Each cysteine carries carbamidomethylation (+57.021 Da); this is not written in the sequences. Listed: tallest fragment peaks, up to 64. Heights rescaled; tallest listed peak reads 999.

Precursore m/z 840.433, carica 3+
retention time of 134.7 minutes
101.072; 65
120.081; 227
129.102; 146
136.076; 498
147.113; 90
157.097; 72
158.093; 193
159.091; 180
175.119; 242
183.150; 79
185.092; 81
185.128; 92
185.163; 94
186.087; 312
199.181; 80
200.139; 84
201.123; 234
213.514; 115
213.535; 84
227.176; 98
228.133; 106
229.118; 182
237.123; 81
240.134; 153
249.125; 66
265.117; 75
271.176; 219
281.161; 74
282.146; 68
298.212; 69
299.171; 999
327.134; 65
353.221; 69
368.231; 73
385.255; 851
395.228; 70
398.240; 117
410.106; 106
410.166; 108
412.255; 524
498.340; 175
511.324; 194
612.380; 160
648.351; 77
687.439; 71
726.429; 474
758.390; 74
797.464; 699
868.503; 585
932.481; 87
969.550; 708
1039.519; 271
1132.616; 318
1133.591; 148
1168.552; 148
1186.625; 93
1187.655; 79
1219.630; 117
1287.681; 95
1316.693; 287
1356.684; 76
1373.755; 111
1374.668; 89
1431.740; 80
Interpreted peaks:
175.119: y1
385.255: y3
498.340: y4
612.380: y5
726.429: y6
797.464: y7
868.503: y8
969.550: y9
1132.616: y10
1219.630: y11
1316.693: y12
186.087: b2
299.171: b3
412.255: b4
511.324: b5
368.231: y3-NH3
1356.684: y13-NH3
281.161: b3-H2O
282.146: b3-NH3
395.228: b4-NH3
158.093: a2
271.176: a3
157.097: int PS-CO
185.092: int PS
185.128: int AL
199.181: int LL-CO
200.139: int NL-CO
227.176: int LL
228.133: int NL
237.123: int YT-CO
249.125: int FT
265.117: int YT
298.212: int ALL
120.081: Imm-F
136.076: Imm-Y
Peptide matches: {"NALLVFTTDNGGPSYTAANNLPLR": "99%"}
Molecular formula: C111H175N31O36; Backbone bonds with an ion: 15 of 23; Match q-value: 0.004; Observed mass: 2518.277 Da

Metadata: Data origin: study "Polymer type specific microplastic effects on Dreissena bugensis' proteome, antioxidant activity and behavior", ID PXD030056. Source species: Dreissena rostriformis bugensis. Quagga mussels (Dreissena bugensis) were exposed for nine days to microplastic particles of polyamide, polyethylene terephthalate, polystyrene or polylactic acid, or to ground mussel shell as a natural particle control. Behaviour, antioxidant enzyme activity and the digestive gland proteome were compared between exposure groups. The digestion used trypsin. The instrument in this experiment was Q Exactive HF-X.